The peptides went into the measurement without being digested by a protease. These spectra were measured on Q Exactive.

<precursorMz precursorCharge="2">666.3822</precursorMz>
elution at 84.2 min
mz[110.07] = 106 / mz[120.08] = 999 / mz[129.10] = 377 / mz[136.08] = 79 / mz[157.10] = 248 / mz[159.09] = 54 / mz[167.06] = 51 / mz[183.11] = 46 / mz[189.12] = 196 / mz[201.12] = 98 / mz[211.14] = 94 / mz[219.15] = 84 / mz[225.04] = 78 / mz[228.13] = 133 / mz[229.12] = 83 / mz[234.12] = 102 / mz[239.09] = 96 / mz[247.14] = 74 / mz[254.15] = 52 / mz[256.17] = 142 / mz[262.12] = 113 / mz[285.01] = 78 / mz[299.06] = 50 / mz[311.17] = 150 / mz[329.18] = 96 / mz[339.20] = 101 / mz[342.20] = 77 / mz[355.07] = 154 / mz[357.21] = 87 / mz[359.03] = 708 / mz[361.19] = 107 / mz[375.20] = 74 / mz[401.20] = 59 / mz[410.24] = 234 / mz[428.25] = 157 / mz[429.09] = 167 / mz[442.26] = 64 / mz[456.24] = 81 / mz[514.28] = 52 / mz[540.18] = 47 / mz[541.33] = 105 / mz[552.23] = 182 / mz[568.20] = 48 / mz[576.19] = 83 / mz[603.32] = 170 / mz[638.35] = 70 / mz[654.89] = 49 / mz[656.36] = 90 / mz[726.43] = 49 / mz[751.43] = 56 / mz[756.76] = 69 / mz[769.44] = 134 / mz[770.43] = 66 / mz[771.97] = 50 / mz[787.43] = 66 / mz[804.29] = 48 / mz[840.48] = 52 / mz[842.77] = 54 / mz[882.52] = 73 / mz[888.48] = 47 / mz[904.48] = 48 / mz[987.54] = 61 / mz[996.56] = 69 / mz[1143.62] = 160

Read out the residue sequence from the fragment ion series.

The precursor ion at m/z 666.3822 carries charge 2+, so its neutral mass is 1330.750 Da.

b-ion series, N-terminus onward, starting at 1.007 (a proton):
b(n) 157.10: +156.09 = perhaps R, or G + V (order unknown)
b(n) 256.17: +99.07 = V
b(n) 357.21: +101.04 = T
b(n) 428.25: +71.04 = A
b(n) 541.33: +113.08 = L/I
b(n) 656.36: +115.03 = D
b(n) 769.44: +113.08 = L/I
b(n) 882.52: +113.08 = L/I
b(n) 996.56: +114.04 = N
b(n) 1143.62: +147.06 = F
Interval from the last b ion to the full peptide (MH+ less H2O): 170.13 = a gap (residues unknown)

Together the steps give <gap 156.09>VTALDLLNF<gap 170.13>, with each open stretch written as its mass. L is written for L/I.

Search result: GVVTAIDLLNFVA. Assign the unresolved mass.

156.09: GV, 156.090 by calculation
170.13: VA, 170.106 by calculation
Its calculated mass is 1330.750 Da, and the precursor gives 1330.750.

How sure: 0.99
Peak assignments:
189.12 y2
157.10 b2
256.17 b3
357.21 b4
428.25 b5
541.33 b6
656.36 b7
769.44 b8
882.52 b9
996.56 b10
1143.62 b11
339.20 b4-H2O
410.24 b5-H2O
638.35 b7-H2O
751.43 b8-H2O
129.10 a2
183.11 VT-H2O internal
201.12 VT internal
219.15 FV-CO internal
228.13 LN internal
229.12 ID internal
234.12 NF-CO internal
247.14 FV internal
262.12 NF internal
342.20 IDL internal
361.19 NFV internal
375.20 LNF internal
401.20 TAID internal
456.24 DLLN internal
120.08 imm. F